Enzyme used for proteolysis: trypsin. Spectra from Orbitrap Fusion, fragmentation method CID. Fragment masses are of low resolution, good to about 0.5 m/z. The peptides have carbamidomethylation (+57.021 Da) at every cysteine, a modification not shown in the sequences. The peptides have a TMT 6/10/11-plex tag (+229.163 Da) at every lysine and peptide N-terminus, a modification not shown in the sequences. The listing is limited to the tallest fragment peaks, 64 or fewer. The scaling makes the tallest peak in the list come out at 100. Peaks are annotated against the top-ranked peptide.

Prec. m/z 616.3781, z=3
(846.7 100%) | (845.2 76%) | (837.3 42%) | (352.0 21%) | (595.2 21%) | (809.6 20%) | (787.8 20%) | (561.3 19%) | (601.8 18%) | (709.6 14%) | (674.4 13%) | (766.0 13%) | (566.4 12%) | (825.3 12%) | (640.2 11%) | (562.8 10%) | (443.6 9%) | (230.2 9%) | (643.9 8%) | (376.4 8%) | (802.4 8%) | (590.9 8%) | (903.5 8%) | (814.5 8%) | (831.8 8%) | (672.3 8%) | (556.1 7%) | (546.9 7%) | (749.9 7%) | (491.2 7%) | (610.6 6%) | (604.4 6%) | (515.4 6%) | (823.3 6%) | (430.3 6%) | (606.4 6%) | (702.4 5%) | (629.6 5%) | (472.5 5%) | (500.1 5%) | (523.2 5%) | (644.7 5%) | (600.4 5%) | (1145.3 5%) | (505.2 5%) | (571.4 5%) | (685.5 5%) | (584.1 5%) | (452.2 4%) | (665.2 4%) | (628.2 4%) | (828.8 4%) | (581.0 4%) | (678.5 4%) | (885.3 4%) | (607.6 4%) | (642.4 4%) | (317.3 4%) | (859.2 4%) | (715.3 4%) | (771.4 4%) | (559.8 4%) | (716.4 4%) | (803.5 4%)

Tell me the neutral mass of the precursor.
The m/z less the proton mass (1.00728), all multiplied by 3, is 1846.112 Da.

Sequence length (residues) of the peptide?
Peptide length = 12 residues.

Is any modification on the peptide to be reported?
Negative.

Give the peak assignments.
- 702.4: y4+
- 352.0: y4++
- 523.2: y7++
- 643.9: y9++
- 709.6: y10++
- 766.0: y11++
- 317.3: b1+
- 430.3: b2+
- 561.3: b3+
- 674.4: b4+
- 802.4: b5+
- 903.5: b6+
- 452.2: b6++
- 837.3: b11++
- 685.5: y4-NH3+
- 814.5: y5-NH3+
- 803.5: b5+ M+1

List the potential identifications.
1) SLMIQTLEAVKR (prob. 0.99)

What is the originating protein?
Small ribosomal subunit protein uS7m (MRPS7, Q9Y2R9), residues 109 to 120.

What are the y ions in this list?
y4, y7, y9, y10 and y11.

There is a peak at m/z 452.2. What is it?
m/z 452.2 represents b6++, namely the first 6 residues (SLMIQT), charge 2+.

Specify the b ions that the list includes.
b1, b2, b3, b4, b5, b6 and b11.